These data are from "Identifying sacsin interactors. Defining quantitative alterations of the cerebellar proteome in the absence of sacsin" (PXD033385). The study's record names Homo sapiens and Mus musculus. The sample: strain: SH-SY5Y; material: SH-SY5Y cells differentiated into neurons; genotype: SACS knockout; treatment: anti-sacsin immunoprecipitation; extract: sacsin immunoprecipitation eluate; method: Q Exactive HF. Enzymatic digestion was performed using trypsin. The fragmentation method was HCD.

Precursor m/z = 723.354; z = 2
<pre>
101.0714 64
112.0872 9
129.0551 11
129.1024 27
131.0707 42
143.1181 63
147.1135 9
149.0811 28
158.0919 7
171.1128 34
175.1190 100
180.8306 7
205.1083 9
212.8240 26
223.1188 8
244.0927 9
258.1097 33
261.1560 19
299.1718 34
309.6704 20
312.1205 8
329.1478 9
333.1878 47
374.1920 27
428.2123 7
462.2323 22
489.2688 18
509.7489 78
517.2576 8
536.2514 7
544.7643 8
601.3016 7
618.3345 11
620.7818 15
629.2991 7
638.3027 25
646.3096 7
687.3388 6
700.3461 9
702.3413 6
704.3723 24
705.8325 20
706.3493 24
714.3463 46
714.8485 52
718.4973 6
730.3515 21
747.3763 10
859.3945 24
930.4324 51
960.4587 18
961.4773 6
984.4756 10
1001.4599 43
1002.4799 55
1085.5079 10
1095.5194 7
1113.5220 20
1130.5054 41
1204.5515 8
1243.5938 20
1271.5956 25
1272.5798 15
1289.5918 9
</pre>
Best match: GLQEAAEERESAR
Certainty: 99%
Calculated monoisotopic mass: 1444.6906 Da
Bond coverage: 8 of 12
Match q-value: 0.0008
From protein: Neurosecretory protein VGF (VGF, O15240)
Location: 350-362
Measured neutral mass: 1444.693 Da
Annotation:
<pre>
101.0714 64 "imm Q"
112.0872 9 "imm R-NH3"
129.0551 11 "none"
129.1024 27 "none"
131.0707 42 "none"
143.1181 63 "a2"
147.1135 9 "none"
149.0811 28 "none"
158.0919 7 "y1-NH3"
171.1128 34 "b2"
175.1190 100 "y1"
180.8306 7 "none"
205.1083 9 "none"
212.8240 26 "none"
223.1188 8 "none"
244.0927 9 "none"
258.1097 33 "internal-QE"
261.1560 19 "none"
299.1718 34 "b3"
309.6704 20 "none"
312.1205 8 "none"
329.1478 9 "internal-QEA"
333.1878 47 "y3"
374.1920 27 "y6++"
428.2123 7 "b4"
462.2323 22 "y4"
489.2688 18 "none"
509.7489 78 "y9++"
517.2576 8 "none"
536.2514 7 "none"
544.7643 8 "none"
601.3016 7 "y5-NH3"
618.3345 11 "y5"
620.7818 15 "none"
629.2991 7 "y11-H2O++"
638.3027 25 "y11++"
646.3096 7 "none"
687.3388 6 "none"
700.3461 9 "none"
702.3413 6 "none"
704.3723 24 "none"
705.8325 20 "none"
706.3493 24 "none"
714.3463 46 "precursor-H2O++"
714.8485 52 "precursor-NH3++"
718.4973 6 "none"
730.3515 21 "y6-NH3"
747.3763 10 "y6"
859.3945 24 "y7-NH3"
930.4324 51 "y8-NH3"
960.4587 18 "none"
961.4773 6 "none"
984.4756 10 "b9"
1001.4599 43 "y9-NH3"
1002.4799 55 "none"
1085.5079 10 "none"
1095.5194 7 "b10-H2O"
1113.5220 20 "b10"
1130.5054 41 "y10-NH3"
1204.5515 8 "none"
1243.5938 20 "a12"
1271.5956 25 "b12"
1272.5798 15 "none"
1289.5918 9 "none"
</pre>